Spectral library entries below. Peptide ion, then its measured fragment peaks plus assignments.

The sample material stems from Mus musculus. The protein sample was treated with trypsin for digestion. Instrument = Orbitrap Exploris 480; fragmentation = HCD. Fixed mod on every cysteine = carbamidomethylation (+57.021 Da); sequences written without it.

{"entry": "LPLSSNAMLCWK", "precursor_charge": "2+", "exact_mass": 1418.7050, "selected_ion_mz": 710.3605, "msms": [[110.071,17.0],[120.081,14.9],[129.103,11.1,"y1-H2O"],[130.086,5.0,"y1-NH3"],[136.075,12.1],[141.102,7.1],[147.113,14.9,"y1"],[159.092,11.7,"imm W"],[169.098,11.0],[169.133,5.1],[173.128,40.9],[175.119,8.1],[183.149,45.1,"a2"],[201.124,9.0],[207.112,6.3],[211.144,59.1,"b2"],[215.140,6.2],[234.145,15.3],[243.135,6.5],[251.150,9.1],[298.140,9.2],[298.179,8.3,"PLS internal"],[310.212,6.0],[333.192,5.6,"y2"],[347.227,6.9],[348.201,5.2],[428.192,5.4],[461.288,10.4],[488.802,41.9],[493.223,12.4,"y3"],[545.341,7.7],[550.341,7.0],[556.242,6.3],[560.353,5.8],[582.303,6.0],[584.862,6.1],[593.870,100.0],[627.385,33.7],[628.376,5.7],[629.386,15.2],[653.816,33.7,"y11++"],[676.346,6.0],[687.300,6.7],[692.321,6.3],[693.359,7.1],[695.388,5.9],[722.607,5.6],[726.448,33.4],[737.359,11.5,"y5"],[775.379,5.1],[794.450,8.6],[839.538,47.1],[905.440,5.8],[922.418,6.2,"y7"],[976.592,44.0],[980.535,12.2],[1009.454,26.1,"y8"],[1089.684,7.9],[1096.489,37.1,"y9"],[1186.735,14.8],[1209.582,27.5,"y10"],[1219.595,10.8],[1306.635,13.8,"y11"],[1322.713,5.8]]}
How sure: confident

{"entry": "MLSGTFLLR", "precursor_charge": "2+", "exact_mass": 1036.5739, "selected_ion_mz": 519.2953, "msms": [[110.071,27.9],[120.081,41.1,"imm F"],[129.103,12.3],[136.076,9.5],[141.102,5.5],[143.118,10.2],[147.113,9.7],[157.097,13.7],[169.098,8.1],[172.116,17.4],[175.119,18.4,"y1"],[177.102,5.4],[185.093,10.5],[185.166,6.8],[186.089,9.5],[187.108,11.7],[199.181,6.8],[201.124,31.2],[213.160,7.1],[215.103,8.8],[217.137,65.9,"a2"],[225.099,6.2],[229.120,10.9],[245.132,13.9,"b2"],[276.167,6.4],[306.158,6.5],[324.168,12.3],[332.161,5.9,"b3"],[338.184,5.6],[344.147,6.6],[346.727,6.5],[423.236,23.2],[429.236,8.2],[437.251,8.2],[443.217,7.0],[444.770,5.6,"y8-H2O++"],[508.284,7.8],[538.264,41.2],[550.335,6.5],[563.328,6.4],[566.215,13.2],[572.316,11.1],[579.294,5.5],[594.276,5.6],[607.358,21.7],[628.857,10.9],[629.350,6.1],[639.309,10.2],[671.366,14.3],[685.390,7.6],[694.276,6.5],[706.426,15.5,"y6"],[707.373,8.4],[720.380,8.6],[763.453,10.1],[793.458,100.0,"y7"],[808.458,5.5],[834.426,6.8],[835.394,11.0],[854.419,14.1],[899.376,6.1],[906.544,16.0,"y8"],[924.549,7.8],[1005.504,5.3]]}
How sure: confident

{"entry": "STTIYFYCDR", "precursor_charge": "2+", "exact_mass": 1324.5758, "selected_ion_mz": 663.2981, "msms": [[110.072,3.7],[116.071,3.9],[129.102,6.2],[133.043,15.7,"imm C(cam)"],[136.076,10.1,"imm Y"],[143.082,5.3],[143.119,3.7],[147.113,4.5],[161.092,7.0,"a2"],[167.019,5.9],[169.134,3.8],[171.076,7.7,"b2-H2O"],[173.129,21.9],[175.119,14.5,"y1"],[183.113,4.7],[187.144,16.9],[189.087,6.8,"b2"],[197.129,3.9],[201.124,23.6],[215.139,16.1],[217.137,9.4],[226.120,3.4],[243.134,14.2],[245.133,4.9],[254.114,16.0],[262.139,4.2,"a3"],[272.124,42.4,"b3-H2O"],[274.101,5.7],[290.135,9.0,"b3"],[296.197,13.2],[330.166,7.9],[345.141,22.5],[385.210,9.9,"b4-H2O"],[390.201,5.2],[405.163,3.6],[450.175,6.1,"y3"],[458.225,11.9],[493.232,3.5],[503.284,6.4],[531.272,5.2],[540.743,7.3],[613.241,23.5,"y4"],[614.231,4.3],[632.324,5.6],[719.359,22.8],[756.420,45.2],[760.308,47.6,"y5"],[823.388,3.7],[869.507,10.4],[882.420,42.5],[920.451,26.3],[923.372,100.0,"y6"],[969.467,3.6],[982.589,6.0],[993.446,5.3],[1011.464,30.2],[1036.458,18.3],[1080.485,7.4],[1082.521,4.0],[1124.549,19.5],[1137.504,17.0,"y8"],[1160.556,4.6],[1193.567,3.5],[1211.580,27.2]]}
How sure: confident

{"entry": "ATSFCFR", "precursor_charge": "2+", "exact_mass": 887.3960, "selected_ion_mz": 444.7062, "msms": [[110.061,3.3],[110.072,6.3],[120.081,18.5,"imm F"],[127.087,3.8],[129.102,13.0],[130.086,8.1],[136.076,3.2],[145.097,14.7,"a2"],[147.113,20.1],[155.082,4.8,"b2-H2O"],[157.134,43.3],[169.134,3.3],[171.149,3.3],[172.116,27.5],[173.092,9.8,"b2"],[175.119,9.1,"y1"],[185.129,18.0],[187.144,25.2],[197.129,3.5],[199.181,14.7],[201.123,4.1],[207.112,6.1],[212.103,3.6],[215.140,11.5],[217.137,100.0],[219.133,3.1],[227.176,3.6],[228.135,3.1],[245.133,15.6],[260.197,3.3],[283.142,3.4],[315.203,42.1],[322.191,5.7,"y2"],[329.183,4.9],[346.181,3.5],[391.178,5.8],[404.251,8.4],[412.223,4.6],[429.247,19.4],[435.249,3.4],[435.736,3.6],[460.291,3.6],[482.219,16.3,"y3"],[519.280,6.6],[529.238,3.6],[542.330,13.0],[546.293,3.3],[559.263,8.0],[590.316,34.2],[629.288,15.0,"y4"],[643.378,85.6],[653.362,3.5],[659.375,3.5],[660.387,7.1],[661.372,6.8],[662.365,3.6],[663.320,6.4],[703.398,39.4],[716.320,43.6,"y5"],[727.284,3.6],[738.448,7.7],[756.462,31.6],[774.414,7.6],[817.368,4.0,"y6"]]}
How sure: confident